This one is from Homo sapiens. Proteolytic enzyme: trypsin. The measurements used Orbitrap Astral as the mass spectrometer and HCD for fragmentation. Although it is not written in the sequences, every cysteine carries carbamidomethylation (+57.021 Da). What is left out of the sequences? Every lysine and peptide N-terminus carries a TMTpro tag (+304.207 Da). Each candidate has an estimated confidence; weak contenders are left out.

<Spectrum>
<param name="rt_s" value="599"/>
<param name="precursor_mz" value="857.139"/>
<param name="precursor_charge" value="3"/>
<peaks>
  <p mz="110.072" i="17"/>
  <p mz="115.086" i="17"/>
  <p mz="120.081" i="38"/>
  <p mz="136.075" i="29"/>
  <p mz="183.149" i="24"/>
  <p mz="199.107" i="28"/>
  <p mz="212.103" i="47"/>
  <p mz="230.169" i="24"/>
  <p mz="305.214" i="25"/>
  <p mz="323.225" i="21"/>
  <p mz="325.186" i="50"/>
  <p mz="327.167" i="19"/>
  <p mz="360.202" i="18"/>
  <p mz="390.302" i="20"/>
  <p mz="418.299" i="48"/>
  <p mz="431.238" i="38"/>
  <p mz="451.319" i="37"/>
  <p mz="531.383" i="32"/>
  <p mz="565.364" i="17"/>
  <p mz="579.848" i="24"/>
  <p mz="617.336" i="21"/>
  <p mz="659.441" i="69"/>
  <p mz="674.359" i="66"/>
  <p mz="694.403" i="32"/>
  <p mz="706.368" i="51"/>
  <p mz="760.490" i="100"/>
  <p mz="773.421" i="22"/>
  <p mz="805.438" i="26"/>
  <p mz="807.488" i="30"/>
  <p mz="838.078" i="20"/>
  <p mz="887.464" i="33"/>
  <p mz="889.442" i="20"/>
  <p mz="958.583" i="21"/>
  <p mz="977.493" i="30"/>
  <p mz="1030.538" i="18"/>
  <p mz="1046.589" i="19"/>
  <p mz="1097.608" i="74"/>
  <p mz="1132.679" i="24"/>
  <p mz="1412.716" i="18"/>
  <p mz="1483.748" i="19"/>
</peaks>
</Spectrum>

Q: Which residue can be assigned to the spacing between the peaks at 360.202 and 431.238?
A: Spacing 71.036 -> alanine (A), residue mass 71.037.

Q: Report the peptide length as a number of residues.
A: 23 amino acid residues.

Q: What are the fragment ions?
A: 360.202 -> y4, 431.238 -> y5, 617.336 -> y7, 674.359 -> y8, 773.421 -> y9, 887.464 -> y10, 1097.608 -> y12, 1412.716 -> y15, 1483.748 -> y16, 418.299 -> b1, 531.383 -> b2, 659.441 -> b3, 760.490 -> b4, 958.583 -> b6, 390.302 -> a1, 199.107 -> int(TP), 325.186 -> int(PLN), 327.167 -> int(QTP), 305.214 -> cleaved tag

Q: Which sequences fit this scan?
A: LLQTPTQAGEEPLNVGSVAAGGR
ID confidence: 90%

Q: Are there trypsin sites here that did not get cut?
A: The peptide contains none.

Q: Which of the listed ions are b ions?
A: b1, b2, b3, b4 and b6.

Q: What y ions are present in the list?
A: y4, y5, y7, y8, y9, y10, y12, y15 and y16.

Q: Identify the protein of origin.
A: Histidine--tRNA ligase, mitochondrial (HARS2, P49590), residues 341 to 363.